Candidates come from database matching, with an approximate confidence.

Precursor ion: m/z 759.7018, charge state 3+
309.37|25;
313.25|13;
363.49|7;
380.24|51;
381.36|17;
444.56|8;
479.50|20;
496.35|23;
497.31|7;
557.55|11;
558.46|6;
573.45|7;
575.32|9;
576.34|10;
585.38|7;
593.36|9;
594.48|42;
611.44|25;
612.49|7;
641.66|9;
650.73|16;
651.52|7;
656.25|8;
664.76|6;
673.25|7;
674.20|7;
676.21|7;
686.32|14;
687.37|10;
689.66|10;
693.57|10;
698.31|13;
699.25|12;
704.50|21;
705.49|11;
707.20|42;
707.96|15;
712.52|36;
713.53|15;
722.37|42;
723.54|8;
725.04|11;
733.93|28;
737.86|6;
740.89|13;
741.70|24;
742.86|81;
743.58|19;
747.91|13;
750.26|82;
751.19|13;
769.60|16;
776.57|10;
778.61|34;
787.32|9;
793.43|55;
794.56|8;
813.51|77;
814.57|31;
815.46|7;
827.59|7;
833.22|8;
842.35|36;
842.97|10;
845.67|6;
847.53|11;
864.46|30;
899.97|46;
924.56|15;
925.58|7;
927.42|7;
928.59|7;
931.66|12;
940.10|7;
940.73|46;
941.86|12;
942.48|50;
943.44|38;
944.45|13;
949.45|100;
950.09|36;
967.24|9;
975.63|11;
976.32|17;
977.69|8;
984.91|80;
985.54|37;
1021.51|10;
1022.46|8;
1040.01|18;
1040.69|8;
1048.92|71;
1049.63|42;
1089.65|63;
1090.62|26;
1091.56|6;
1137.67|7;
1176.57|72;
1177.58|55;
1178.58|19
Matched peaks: 309.37 y2, 380.24 y3, 479.50 y4, 594.48 y5, 722.37 y6, 793.43 y7, 977.69 y9, 593.36 b5, 585.38 b11^2, 650.73 b12^2, 742.86 b14^2, 778.61 b15^2, 842.35 b16^2, 899.97 b17^2, 949.45 b18^2, 984.91 b19^2, 1048.92 b20^2, 575.32 b5-H2O, 707.20 b13^2 or y13^2, 864.46 y8 or b8, 381.36 y3 13C, 723.54 y6 13C, 794.56 y7 13C
Ranking:
#1 ADR[Label:13C(6)]DESSPYAAMLAAQDVAQR[Label:13C(6)], confident
Mods: a heavy SILAC label on R3 and a heavy SILAC label on R21 | Monoisotopic mass: 2276.0894 Da | Error: -2.6 ppm | Bond coverage: 10 of 20 | Measured neutral mass: 2276.084 Da

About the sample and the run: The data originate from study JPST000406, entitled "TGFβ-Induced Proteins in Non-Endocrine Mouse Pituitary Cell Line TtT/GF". The sample was prepared from Mus musculus. Sample conditions: strain: TtT/GF; material: cultured cells; silac mix: vehicle (light) and TGFβ (heavy); fraction: fraction 2. Digestion of the proteins employed trypsin. The instrument used was LTQ Orbitrap. Low-resolution MS/MS; allow 0.5 m/z on fragment masses.